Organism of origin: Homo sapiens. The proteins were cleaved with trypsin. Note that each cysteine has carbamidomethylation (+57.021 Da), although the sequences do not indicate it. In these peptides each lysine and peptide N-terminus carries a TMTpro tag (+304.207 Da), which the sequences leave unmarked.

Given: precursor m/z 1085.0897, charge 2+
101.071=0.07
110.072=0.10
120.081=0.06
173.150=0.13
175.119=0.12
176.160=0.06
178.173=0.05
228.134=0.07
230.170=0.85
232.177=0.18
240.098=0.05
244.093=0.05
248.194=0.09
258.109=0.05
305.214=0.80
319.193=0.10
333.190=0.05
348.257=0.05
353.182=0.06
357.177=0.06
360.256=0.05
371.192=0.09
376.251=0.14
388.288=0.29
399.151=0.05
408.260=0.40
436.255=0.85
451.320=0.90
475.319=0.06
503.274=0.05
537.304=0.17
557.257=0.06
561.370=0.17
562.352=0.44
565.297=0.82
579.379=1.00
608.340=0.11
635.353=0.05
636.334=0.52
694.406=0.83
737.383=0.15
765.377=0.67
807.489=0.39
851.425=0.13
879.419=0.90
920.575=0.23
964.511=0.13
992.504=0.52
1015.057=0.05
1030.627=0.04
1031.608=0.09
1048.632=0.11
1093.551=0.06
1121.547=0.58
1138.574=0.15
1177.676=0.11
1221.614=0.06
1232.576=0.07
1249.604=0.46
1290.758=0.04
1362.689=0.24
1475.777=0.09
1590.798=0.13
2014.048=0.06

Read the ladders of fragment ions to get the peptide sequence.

Precursor m/z 1085.0897 at 2+ works out to 2168.165 Da neutral mass.

Beginning at water plus a proton (19.018), read the y ions from the C-terminus:
y1 451.320: +432.302 = K(+304.21)
y2 579.379: +128.059 = Q
y3 694.406: +115.027 = D
y4 807.489: +113.083 = L/I
y5 920.575: +113.086 = L/I
y6 1048.632: +128.057 = Q
y7 1177.676: +129.044 = E
y8 1290.758: +113.082 = L/I
Step from the final y ion to the whole peptide (MH+): 878.41 = residues not identified by this step

b-ion series, N-terminus onward, starting at 1.007 (a proton):
b1 436.255: +435.248 = M with the terminal +304.21
b2 565.297: +129.042 = E
b3 636.334: +71.037 = A
b4 765.377: +129.043 = E
b5 879.419: +114.042 = N
b6 992.504: +113.085 = L/I
b7 1121.547: +129.043 = E
b8 1249.604: +128.057 = Q
b9 1362.689: +113.085 = L/I
b10 1475.777: +113.088 = L/I
b11 1590.798: +115.021 = D
From the final b ion to the whole peptide (MH+ minus water): 560.36 = tentatively K(+304.21) + Q, order unknown

The peptide comes out as MEAENLEQLIDQK, calculated mass 2168.164 Da. These steps cannot tell L from I.

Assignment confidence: 99%
Fragment matches: y1 at 451.320, y2 at 579.379, y3 at 694.406, y4 at 807.489, y5 at 920.575, y6 at 1048.632, y7 at 1177.676, y8 at 1290.758, b1 at 436.255, b2 at 565.297, b3 at 636.334, b4 at 765.377, b5 at 879.419, b6 at 992.504, b7 at 1121.547, b8 at 1249.604, b9 at 1362.689, b10 at 1475.777, b11 at 1590.798, y2-H2O at 561.370, y2-NH3 at 562.352, y6-H2O at 1030.627, y6-NH3 at 1031.608, b8-NH3 at 1232.576, a1 at 408.260, a2 at 537.304, a3 at 608.340, a4 at 737.383, a5 at 851.425, a6 at 964.511, a7 at 1093.551, a8 at 1221.614, internal NL at 228.134, internal EQ-H2O at 240.098, internal EN at 244.093, internal EQ at 258.109, internal LEQ-H2O at 353.182, internal ENL at 357.177, internal LEQ at 371.192, immonium Q at 101.071, tag ion at 305.214